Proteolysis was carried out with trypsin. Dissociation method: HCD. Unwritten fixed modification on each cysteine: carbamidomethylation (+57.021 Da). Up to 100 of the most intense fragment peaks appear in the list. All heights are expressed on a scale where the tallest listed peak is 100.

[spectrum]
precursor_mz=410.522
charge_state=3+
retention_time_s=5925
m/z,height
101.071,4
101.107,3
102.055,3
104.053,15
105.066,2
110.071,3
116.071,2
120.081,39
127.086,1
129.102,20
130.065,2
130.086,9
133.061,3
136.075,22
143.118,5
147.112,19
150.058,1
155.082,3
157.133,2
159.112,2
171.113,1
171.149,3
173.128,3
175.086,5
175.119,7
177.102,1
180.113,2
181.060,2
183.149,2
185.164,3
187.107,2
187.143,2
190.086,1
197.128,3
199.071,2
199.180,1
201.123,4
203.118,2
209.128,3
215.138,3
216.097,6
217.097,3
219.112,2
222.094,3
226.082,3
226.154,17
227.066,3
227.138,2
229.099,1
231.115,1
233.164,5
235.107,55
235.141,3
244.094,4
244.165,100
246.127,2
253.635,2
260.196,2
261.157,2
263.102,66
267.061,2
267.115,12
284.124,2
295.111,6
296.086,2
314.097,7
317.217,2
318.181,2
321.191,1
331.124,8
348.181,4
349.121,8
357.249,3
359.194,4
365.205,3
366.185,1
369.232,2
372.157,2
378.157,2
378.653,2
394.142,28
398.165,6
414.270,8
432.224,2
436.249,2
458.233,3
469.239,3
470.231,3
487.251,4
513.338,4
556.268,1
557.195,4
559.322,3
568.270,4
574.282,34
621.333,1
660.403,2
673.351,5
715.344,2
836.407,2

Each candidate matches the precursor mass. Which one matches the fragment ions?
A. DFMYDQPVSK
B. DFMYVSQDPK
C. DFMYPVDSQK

DFMYVSQDPK, labeled B. For the b and y ions, the match counts are 5 for A, 9 for B and 5 for C.

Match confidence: 0.99
Annotated peaks:
244.165 → y2
263.102 → b2
235.107 → a2
120.081 → imm F
574.282 → y5
394.142 → b3
136.075 → imm Y
129.102 → y1-H2O
147.112 → y1
226.154 → y2-H2O
104.053 → imm M
267.115 → internal MY-CO
130.086 → y1-NH3
331.124 → internal SQD
295.111 → internal MY
216.097 → internal SQ
673.351 → y6
487.251 → y4
244.094 → internal QD
101.071 → imm Q
359.194 → y3
469.239 → y4-H2O
101.107 → imm K
836.407 → y7
227.138 → y2-NH3
187.107 → internal VS
159.112 → internal VS-CO
556.268 → y5-H2O